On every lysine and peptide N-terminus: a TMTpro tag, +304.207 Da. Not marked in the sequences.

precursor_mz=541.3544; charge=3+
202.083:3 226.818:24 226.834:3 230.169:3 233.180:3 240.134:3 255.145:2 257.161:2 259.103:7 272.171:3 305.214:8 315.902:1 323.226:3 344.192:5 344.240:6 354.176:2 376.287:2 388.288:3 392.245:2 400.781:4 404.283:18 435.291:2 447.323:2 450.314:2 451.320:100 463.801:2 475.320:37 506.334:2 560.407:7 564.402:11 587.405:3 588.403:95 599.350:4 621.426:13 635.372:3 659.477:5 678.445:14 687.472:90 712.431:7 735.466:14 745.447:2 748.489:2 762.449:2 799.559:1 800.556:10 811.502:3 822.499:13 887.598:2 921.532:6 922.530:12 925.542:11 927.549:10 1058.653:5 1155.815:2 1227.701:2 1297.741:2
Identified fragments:
* 451.320 = y1 +K
* 564.402 = y2 +I
* 621.426 = y3 +G
* 678.445 = y4 +G
* 735.466 = y5 +G
* 822.499 = y6 +S
* 404.283 = b1 +V
* 475.320 = b2 +A
* 588.403 = b3 +L
* 687.472 = b4 +V
* 800.556 = b5 +L
* 1058.653 = b9
* 376.287 = a1
* 447.323 = a2
* 560.407 = a3
* 659.477 = a4
* 202.083 = internal SGG
* 259.103 = internal SGGG
* 305.214 = intact tag
Top candidate: VALVLSGGGIK
Probability: 99%
Mods: only the fixed ones
Formula: C62[13C]14H134N14[15N]4O19
Calculated monoisotopic mass: 1621.0424 Da
Precursor error: -0.6 ppm
Explained intensity: 75%
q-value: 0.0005
Protein: PNPLA domain-containing protein (Bd3882, Q6MGP2)
Taxon: Bdellovibrio bacteriovorus
Order not shown by the fragments: none

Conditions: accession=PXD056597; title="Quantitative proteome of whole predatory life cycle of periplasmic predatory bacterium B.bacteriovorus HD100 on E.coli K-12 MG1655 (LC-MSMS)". Taxon: Bdellovibrio bacteriovorus HD100. The sample: strain: HD100 and K-12 MG1655; material: cell pellet; genotype: wild type; medium: Ca/HEPES buffer. Peptides were generated by digestion with trypsin. Source instrument: Orbitrap Fusion Lumos.